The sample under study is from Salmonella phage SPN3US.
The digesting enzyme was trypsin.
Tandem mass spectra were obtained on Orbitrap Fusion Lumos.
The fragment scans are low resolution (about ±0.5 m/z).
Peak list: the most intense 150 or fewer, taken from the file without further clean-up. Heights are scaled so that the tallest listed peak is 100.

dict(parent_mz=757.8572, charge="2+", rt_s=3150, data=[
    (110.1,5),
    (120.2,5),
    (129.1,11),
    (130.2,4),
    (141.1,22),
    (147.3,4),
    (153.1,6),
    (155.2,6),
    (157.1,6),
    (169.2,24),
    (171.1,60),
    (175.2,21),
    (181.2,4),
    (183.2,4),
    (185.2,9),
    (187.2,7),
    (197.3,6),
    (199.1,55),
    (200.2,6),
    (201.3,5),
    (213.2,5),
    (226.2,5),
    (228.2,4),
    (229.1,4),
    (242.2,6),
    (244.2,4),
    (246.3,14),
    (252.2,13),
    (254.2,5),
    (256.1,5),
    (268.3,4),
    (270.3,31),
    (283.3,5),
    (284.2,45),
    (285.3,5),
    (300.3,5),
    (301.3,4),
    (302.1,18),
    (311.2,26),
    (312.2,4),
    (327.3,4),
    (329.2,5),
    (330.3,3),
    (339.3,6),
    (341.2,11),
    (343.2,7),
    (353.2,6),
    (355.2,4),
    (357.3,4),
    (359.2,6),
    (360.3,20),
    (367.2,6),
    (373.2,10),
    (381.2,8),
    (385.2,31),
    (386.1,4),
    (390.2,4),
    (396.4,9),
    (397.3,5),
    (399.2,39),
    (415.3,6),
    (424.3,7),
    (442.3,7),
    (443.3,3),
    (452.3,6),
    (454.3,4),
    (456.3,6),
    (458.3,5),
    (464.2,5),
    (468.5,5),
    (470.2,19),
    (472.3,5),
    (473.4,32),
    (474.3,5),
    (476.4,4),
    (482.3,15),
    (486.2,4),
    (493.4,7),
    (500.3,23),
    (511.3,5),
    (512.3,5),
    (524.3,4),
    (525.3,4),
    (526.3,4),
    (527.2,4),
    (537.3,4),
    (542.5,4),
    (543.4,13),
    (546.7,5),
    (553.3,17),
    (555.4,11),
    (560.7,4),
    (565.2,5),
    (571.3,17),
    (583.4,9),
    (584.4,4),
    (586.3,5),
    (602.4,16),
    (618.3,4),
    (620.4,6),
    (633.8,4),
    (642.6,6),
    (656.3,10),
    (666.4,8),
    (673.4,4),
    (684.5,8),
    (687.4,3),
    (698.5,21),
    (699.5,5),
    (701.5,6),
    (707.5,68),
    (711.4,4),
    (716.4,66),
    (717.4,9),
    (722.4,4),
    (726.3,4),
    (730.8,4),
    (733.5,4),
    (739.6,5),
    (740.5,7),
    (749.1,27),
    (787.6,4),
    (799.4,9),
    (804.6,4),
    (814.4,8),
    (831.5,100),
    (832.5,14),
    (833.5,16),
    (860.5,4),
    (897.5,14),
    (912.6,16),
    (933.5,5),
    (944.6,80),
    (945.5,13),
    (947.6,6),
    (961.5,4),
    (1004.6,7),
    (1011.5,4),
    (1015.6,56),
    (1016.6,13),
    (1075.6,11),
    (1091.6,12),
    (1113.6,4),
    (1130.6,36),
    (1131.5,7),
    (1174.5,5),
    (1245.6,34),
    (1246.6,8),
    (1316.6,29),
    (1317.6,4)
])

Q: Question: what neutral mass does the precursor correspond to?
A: M = (m/z − 1.00728) × 2 = 1513.700 Da.

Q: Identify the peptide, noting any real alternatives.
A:
1) TPADDALDNELNAR, confident, 99%

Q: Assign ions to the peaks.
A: a2 (171.1), y1 (175.2), b2-H2O (181.2), b2 (199.1), y2-H2O (228.2), a3 (242.2), y2 (246.3), b3-H2O (252.2), b3 (270.3), y3-NH3 (343.2), a4 (357.3), y3 (360.3), b4-H2O (367.2), b4 (385.2), b4 iso1 (386.1), y4-NH3 (456.3), a5 (472.3), y4 (473.4), y4 iso1 (474.3), b5-H2O (482.3), b5 (500.3), b6-H2O (553.3), b6 (571.3), y5 (602.4), a7 (656.3), b7-H2O (666.4), b7 (684.5), y13-H2O++ or y6-H2O (698.5), y13++ (707.5), y6 (716.4), y6 iso1 (717.4), p-H2O++ (749.1), b8 (799.4), y7 (831.5), y7 iso1 (832.5), y8 (944.6), y8 iso1 (945.5), y9 (1015.6), y9 iso1 (1016.6), y10 (1130.6), y10 iso1 (1131.5), y11 (1245.6), y11 iso1 (1246.6), y12 (1316.6), y12 iso1 (1317.6)

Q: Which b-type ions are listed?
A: b2, b3, b4, b5, b6, b7 and b8.

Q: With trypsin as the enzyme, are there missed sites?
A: Zero missed sites.